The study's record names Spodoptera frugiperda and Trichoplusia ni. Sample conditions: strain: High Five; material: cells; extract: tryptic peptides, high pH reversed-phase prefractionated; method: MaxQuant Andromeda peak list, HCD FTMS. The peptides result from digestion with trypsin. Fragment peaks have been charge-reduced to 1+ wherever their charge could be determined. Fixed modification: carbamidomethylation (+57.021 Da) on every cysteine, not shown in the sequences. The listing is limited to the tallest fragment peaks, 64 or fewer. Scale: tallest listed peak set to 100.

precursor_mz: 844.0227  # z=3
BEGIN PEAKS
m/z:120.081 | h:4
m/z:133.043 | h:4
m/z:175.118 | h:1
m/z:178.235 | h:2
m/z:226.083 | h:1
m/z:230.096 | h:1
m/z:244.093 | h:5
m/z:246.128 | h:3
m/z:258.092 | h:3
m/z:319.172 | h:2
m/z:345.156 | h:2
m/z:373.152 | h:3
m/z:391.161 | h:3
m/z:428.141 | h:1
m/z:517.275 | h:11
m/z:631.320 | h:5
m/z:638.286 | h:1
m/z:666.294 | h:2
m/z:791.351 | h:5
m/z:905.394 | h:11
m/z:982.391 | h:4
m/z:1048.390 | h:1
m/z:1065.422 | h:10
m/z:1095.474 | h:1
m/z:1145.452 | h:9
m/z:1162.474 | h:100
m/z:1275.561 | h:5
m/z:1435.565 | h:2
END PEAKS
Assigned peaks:
120.081  F immonium
133.043  C(cam) immonium
175.118  y1
226.083  b2-H2O
230.096  internal-PC-CO
244.093  b2
258.092  internal-PC
319.172  y3
373.152  b3-H2O
391.161  b3
517.275  y5
631.320  y6
638.286  y11 2+
666.294  b5
791.351  y7
905.394  y8
982.391  b9
1048.390  y9-NH3
1065.422  y9
1095.474  b10
1145.452  y10-NH3
1162.474  y10
1275.561  y11
Candidate: ENFFQGSGDICLPCNCNPTGSR - 99%
Modifications: only the fixed ones
Mass error: -0.3 ppm
Explained intensity: 95%
Measured neutral mass: 2529.046 Da